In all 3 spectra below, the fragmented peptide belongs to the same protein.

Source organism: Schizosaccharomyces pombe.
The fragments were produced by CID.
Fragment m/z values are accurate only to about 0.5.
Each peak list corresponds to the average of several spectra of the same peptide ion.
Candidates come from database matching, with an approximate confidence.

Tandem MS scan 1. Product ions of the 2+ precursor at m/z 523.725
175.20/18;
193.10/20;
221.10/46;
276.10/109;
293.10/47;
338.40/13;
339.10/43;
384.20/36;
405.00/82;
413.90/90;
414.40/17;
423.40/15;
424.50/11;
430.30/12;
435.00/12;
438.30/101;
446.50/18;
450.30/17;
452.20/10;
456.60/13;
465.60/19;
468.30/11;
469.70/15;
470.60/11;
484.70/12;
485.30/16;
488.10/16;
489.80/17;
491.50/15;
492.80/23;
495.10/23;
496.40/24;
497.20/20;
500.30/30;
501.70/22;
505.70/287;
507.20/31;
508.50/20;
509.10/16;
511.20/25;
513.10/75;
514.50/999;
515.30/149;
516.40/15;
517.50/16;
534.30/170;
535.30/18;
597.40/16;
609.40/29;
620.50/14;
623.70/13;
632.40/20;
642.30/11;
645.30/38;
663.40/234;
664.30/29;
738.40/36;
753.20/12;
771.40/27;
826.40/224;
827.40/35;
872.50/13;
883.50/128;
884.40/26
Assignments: b2 221.10, y2 276.10, b3 384.20, y3 or y6-H2O^2 405.00, y6^2 413.90, b4-H2O 495.10, b4 513.10, prec-H2O^2 514.50, y4 534.30, y4 M+1 535.30, y5-H2O 645.30, y5 663.40, y5 M+1 664.30, b6 771.40, y6 826.40, y6 M+1 827.40, y7 883.50, y7 M+1 884.40
What it could be:
  YGYEEETR	near certain, 99%

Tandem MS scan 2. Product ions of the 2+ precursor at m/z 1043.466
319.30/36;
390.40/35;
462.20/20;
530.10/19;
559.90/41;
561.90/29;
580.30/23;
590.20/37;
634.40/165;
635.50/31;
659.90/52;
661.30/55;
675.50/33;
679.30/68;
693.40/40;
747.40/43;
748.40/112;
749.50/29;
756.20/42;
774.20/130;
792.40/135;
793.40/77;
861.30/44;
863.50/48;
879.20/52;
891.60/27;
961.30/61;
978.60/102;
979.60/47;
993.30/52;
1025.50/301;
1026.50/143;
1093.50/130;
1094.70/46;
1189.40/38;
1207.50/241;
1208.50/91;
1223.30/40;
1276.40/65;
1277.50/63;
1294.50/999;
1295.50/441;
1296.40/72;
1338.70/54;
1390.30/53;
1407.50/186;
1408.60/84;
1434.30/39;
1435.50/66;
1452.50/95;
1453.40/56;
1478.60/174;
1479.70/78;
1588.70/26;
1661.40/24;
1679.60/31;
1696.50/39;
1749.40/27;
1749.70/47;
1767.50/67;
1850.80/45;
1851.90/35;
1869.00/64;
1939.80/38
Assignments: y3 319.30, y4 390.40, b4-NH3 462.20, a5 580.30, b5-H2O 590.20, y6 634.40, y6 M+1 635.50, b6-H2O 661.30, b6 679.30, y7 748.40, y7 M+1 749.50, b7-H2O 774.20, b7 792.40, b7 M+1 793.40, b8-H2O 861.30, y8 863.50, y9 978.60, y9 M+1 979.60, b9 993.30, y10 1093.50, y10 M+1 1094.70, y11-H2O 1189.40, y11 1207.50, y11 M+1 1208.50, y12-H2O 1276.40, y12 1294.50, y12 M+1 1295.50, b12 1338.70, y13 1407.50, y13 M+1 1408.60, b13-NH3 1435.50, b13 1452.50, b13 M+1 1453.40, y14 1478.60, y14 M+1 1479.70, b15-NH3 1679.60, b15 1696.50, b16-H2O 1749.70, b17-H2O 1850.80, b17 1869.00, b18 1939.80
What it could be:
  YVDTEAISNDDDNPFATAK	near certain, 99%

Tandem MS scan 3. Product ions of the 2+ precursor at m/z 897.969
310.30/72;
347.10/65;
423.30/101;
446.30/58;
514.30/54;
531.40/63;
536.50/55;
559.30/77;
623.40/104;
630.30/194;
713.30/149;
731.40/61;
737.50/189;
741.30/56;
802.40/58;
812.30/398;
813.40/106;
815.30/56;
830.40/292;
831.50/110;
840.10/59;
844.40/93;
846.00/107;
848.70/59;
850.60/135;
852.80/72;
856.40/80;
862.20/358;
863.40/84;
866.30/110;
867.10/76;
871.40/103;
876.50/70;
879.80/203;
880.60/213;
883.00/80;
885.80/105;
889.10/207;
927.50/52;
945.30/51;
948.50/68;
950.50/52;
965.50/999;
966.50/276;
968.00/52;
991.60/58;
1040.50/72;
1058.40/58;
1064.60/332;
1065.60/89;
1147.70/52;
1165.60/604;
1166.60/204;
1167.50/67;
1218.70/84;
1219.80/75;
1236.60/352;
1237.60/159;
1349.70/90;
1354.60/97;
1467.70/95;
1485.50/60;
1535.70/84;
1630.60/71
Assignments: y2 310.30, y3 423.30, b4 446.30, a5 531.40, y4 536.50, b5 559.30, y5 623.40, b6 630.30, b7-H2O 713.30, b7 731.40, y6 737.50, a8 802.40, b8 830.40, b8 M+1 831.50, y15^2 848.70, y7 850.60, prec-H2O^2 889.10, b9-H2O 927.50, b9 945.30, y8-NH3 948.50, y8 965.50, y8 M+1 966.50, b10-H2O 1040.50, b10 1058.40, y9 1064.60, y9 M+1 1065.60, y10-H2O 1147.70, y10 1165.60, y10 M+1 1166.60, y11-H2O 1218.70, y11-H2O M+1 1219.80, y11 1236.60, y11 M+1 1237.60, y12 1349.70, b13-H2O 1354.60, b14-H2O 1467.70, y14 1535.70
What it could be:
  VC(cam)ADLATVDLNSLLYK	near certain, 99%

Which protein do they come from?
Cytosolic neutral trehalase (ntp1, O42893).

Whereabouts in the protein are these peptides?
YVDTEAISNDDDNPFATAK (9-27), VCADLATVDLNSLLYK (465-480), YGYEEETR (622-629).

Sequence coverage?
43 of the 735 residues, or 6%.